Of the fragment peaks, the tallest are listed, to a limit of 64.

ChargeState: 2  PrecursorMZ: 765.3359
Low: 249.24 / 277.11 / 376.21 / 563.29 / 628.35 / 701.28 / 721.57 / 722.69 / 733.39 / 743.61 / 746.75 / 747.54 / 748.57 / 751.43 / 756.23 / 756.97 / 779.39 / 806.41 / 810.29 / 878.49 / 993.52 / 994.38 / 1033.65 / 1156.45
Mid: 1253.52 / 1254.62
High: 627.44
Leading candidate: LYPYDVSEDGDEK
How sure: high
Modifications: none
Chemical formula: C67H96N14O27
Calculated mass: 1528.6569 Da
Intensity explained: 77%
Bonds covered: 4 of 12
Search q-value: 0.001
Order taken from the database: L1-Y2, P3-Y4, D5-V6, S7-E8, D9-K13
Fragment ions:
563.29: y5
627.44: y11++
751.43: b6
779.39: y7
993.52: y9
994.38: y9 iso1
1253.52: y11

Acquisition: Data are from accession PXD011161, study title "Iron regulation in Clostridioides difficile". The sample is from Clostridioides difficile 050-P50-2011. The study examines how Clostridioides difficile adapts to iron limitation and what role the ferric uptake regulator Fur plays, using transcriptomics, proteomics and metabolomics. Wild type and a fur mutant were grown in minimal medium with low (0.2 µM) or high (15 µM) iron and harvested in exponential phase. The sample: material: cells (cytoplasmic proteome); genotype: wild type; treatment: low iron; dose: 0.2 µM iron; time: exponential growth phase; medium: Clostridium difficile minimal medium (CDMM). Protease used: trypsin. The spectra come from LTQ Orbitrap Elite, and fragmentation was by CID. Fragments were measured at unit resolution, so match them within 0.5 m/z.